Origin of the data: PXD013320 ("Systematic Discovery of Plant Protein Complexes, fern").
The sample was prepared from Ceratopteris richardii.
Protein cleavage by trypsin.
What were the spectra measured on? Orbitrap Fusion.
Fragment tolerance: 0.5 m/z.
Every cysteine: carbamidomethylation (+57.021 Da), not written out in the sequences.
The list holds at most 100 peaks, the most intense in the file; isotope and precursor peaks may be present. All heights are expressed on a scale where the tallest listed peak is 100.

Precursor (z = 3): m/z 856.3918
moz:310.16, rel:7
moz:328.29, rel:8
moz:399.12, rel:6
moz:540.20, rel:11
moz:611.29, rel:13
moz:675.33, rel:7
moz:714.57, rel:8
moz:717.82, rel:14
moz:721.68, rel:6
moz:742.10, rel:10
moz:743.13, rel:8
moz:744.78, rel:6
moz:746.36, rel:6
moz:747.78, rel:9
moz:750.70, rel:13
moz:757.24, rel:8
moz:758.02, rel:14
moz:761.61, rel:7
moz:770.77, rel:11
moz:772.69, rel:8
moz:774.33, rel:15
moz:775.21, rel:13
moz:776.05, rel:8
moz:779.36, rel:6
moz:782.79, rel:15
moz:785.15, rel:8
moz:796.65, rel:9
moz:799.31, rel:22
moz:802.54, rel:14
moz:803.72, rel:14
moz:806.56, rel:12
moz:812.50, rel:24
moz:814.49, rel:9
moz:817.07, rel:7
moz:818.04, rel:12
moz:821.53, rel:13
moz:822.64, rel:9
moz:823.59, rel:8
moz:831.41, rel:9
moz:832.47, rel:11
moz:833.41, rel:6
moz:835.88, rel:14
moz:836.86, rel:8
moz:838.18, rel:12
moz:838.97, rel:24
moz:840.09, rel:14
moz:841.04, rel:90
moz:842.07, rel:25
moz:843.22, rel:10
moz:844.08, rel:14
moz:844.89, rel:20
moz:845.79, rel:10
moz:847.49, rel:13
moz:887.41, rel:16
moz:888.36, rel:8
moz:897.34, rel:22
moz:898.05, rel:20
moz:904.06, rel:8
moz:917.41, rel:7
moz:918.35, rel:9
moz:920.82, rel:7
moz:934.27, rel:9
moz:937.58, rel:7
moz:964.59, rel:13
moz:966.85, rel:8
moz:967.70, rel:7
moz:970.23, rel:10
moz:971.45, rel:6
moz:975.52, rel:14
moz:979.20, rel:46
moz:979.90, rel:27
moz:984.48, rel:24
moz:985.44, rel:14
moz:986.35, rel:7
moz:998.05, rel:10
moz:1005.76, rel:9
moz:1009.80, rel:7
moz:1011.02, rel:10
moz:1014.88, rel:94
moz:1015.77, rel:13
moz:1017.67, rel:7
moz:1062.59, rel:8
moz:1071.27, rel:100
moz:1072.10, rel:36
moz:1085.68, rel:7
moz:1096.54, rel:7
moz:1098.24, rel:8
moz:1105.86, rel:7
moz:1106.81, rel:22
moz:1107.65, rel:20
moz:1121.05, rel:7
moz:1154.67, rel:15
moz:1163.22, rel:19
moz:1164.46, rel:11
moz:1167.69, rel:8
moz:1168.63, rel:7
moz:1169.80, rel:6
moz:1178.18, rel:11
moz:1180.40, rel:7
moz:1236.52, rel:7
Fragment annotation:
b3-H2O: 310.16
b3: 328.29
b5: 540.20
b6: 611.29
y13^2 or y20^3: 747.78
b7: 774.33
y14^2: 812.50
y15^2: 841.04
b8: 887.41
b8+i: 888.36
y16^2: 897.34
y17^2: 979.20
y18^2: 1014.88
y19^2: 1071.27
b21^2: 1167.69
y21^2: 1178.18
y10: 1180.40
Hits:
1. DPDVLAYLGEENAYTEHVMADSK (confidence 99%)
Mods: none
Elemental formula: C111H167N27O41S
Theoretical neutral mass: 2566.1533 Da
Cleavages seen: 10 of 22
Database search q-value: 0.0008
Protein: Prolyl endopeptidase (KP509_28G031500, A0A8T2RCL4)
Species: Ceratopteris richardii
Measured neutral mass: 2566.154 Da